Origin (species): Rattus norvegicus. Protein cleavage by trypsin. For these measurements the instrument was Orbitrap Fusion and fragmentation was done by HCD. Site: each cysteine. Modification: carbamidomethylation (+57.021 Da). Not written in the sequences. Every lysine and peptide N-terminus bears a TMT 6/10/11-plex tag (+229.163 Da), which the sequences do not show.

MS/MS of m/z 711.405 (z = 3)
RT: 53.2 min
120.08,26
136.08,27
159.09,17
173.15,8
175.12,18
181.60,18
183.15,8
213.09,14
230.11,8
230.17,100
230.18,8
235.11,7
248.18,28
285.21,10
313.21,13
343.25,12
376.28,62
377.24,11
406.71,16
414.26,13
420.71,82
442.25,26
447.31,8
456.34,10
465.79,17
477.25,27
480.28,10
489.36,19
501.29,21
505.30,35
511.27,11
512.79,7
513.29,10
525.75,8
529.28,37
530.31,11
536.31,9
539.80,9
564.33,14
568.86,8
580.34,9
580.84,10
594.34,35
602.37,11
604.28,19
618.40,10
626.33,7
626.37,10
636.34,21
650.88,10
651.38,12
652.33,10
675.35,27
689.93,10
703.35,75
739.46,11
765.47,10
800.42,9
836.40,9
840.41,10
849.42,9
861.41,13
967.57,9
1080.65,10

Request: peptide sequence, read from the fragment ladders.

Precursor m/z 711.405 at 3+ works out to 2131.193 Da neutral mass.

y series, reading in from the C-terminus, initial value water plus a proton (19.018):
y1 376.28: +357.26 = K(+229.16)
y2 489.36: +113.08 = L/I
y3 618.40: +129.04 = E
y4 765.47: +147.07 = F
y6 967.57: +202.10 = perhaps T + T
y7 1080.65: +113.08 = L/I
From: last y ion; to: whole peptide (MH+); difference: 1051.55 = an unread stretch

b series, read from the N-terminus, starting from a proton (1.007):
b? 604.28: +603.27 = an unread stretch
b? 703.35: +99.07 = V
b? 840.41: +137.06 = H

Given the precursor mass, the b ion at 840.41 and the y ion at 1080.65 break bonds that are 212.15 apart: a gap, perhaps L/I + V

Reading, N- to C-terminus: {603.27}VH{212.15}L{202.10}FELK (unresolved stretches are given as masses). Leu and Ile weigh the same, so both are written L.

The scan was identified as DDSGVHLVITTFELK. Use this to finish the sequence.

603.27 Da is [TMT6plex]-DDSG, whose residues add up to 603.270.
212.15 Da is LV, whose residues add up to 212.152.
202.10 Da is TT, whose residues add up to 202.095.
The peptide's calculated mass is 2131.193 Da.

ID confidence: 0.99
Fragment ions:
120.08	F immonium
230.17	whole tag
376.28	y1
420.71	b6^2
477.25	b7^2
489.36	y2
604.28	b4
618.40	y3
675.35	a5
703.35	b5
765.47	y4
840.41	b6
967.57	y6
1080.65	y7